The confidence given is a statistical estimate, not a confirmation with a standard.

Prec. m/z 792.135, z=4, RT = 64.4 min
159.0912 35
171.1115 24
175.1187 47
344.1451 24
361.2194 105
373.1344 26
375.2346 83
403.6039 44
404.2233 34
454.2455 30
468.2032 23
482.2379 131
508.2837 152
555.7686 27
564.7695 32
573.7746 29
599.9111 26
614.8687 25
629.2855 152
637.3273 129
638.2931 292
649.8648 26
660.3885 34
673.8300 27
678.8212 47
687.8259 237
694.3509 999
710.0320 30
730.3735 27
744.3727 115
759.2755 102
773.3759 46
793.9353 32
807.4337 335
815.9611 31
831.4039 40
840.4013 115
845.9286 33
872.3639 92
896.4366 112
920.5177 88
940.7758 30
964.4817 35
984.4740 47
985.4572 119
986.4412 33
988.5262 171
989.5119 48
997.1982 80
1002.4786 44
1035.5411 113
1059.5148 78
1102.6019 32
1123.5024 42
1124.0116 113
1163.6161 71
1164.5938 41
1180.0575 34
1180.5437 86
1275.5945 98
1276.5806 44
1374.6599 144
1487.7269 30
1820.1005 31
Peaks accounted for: 175.12 y1+ | 361.22 y3+ | 508.28 y4+ | 637.33 y5+ | 694.35 y6+ | 807.43 y7+ | 404.22 y7++ | 920.52 y8+ | 1035.54 y9+ | 1163.62 y11+ | 896.44 y17++ | 1002.48 b9+ | 1059.51 b10+ | 573.77 b11++ | 1275.59 b12+ | 638.29 b12++ | 1374.66 b13+ | 687.83 b13++ | 1487.73 b14+ | 744.37 b14++ | 1123.50 b22++ | 1180.06 b23++ | 984.47 b9-H2O+ | 564.77 b11-H2O++ | 629.29 b12-H2O++ | 678.82 b13-H2O++ | 171.11 internal IG | 344.15 internal VDE | 373.13 internal DEGA
Ranked matches:
1. SLYHELSTAGSEVIGDVDEGADLLGEFSVR, near certain
Elemental formula: C137H213N35O51
Calculated mass: 3164.5150 Da
Matched intensity: 66%
Cleavages seen: 15 of 29
Source protein: C-Jun-amino-terminal kinase-interacting protein 3 (MAPK8IP3, Q9UPT6)
Location: 381-410
Precursor neutral mass: 3164.511 Da
Order not shown by the fragments: S1-A9, G15-E19, G20-A21, S28-V29

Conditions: The sample was sourced from Homo sapiens. Fragmentation was done with HCD.